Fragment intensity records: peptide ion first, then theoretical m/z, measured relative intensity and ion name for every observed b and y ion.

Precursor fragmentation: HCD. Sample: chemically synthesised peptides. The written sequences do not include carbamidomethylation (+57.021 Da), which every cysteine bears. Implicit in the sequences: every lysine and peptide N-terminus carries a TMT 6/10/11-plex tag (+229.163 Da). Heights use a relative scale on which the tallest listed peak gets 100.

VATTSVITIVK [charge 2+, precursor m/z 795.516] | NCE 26
329.239 87 b1
376.276 100 y1
400.276 51 b2
475.344 85 y2
501.323 39 b3
588.428 31 y3
602.371 35 b4
788.472 79 b6
802.560 77 y5
901.556 65 b7
988.660 32 y7
1002.603 29 b8
1089.708 34 y8
1115.687 23 b9
1190.756 35 y9
1214.756 47 b10
1261.793 62 y10

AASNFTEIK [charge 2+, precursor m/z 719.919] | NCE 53
301.207 100 b1
372.244 47 b2
376.276 28 y1
459.276 27 b3
489.360 8 y2
573.319 29 b4
618.402 2 y3
719.450 2 y4
720.388 7 b5
821.435 3 b6

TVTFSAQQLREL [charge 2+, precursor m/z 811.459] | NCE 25
331.218 58 b1
430.286 77 b2
530.330 24 y4
531.334 41 b3
678.402 38 b4
681.391 78 b10++
745.912 100 b11++
836.472 38 b6
944.516 41 y8
964.530 46 b7
1091.584 45 y9
1092.589 30 b8
1192.632 82 y10
1291.700 44 y11

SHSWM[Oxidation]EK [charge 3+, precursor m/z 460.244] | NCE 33
227.634 22 b2++
271.150 30 b3++
317.202 16 b1
326.681 11 y3++
364.190 36 b4++
376.276 60 y1
419.720 8 y4++
437.708 19 b5++
454.261 75 b2
502.229 5 b6++
505.318 100 y2
541.293 77 b3
652.354 53 y3
727.372 6 b4

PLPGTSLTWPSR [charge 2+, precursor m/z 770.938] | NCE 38
175.119 31 y1
262.151 2 y2
327.223 11 b1
359.204 27 y3
440.307 100 b2
545.283 12 y4
551.288 3 y10++
594.381 4 b4
646.331 6 y5
695.429 7 b5
759.415 4 y6
782.461 11 b6
846.447 4 y7
895.545 9 b7
947.495 3 y8
996.593 20 b8
1004.516 5 y9
1101.569 74 y10
1182.672 5 b9
1214.653 8 y11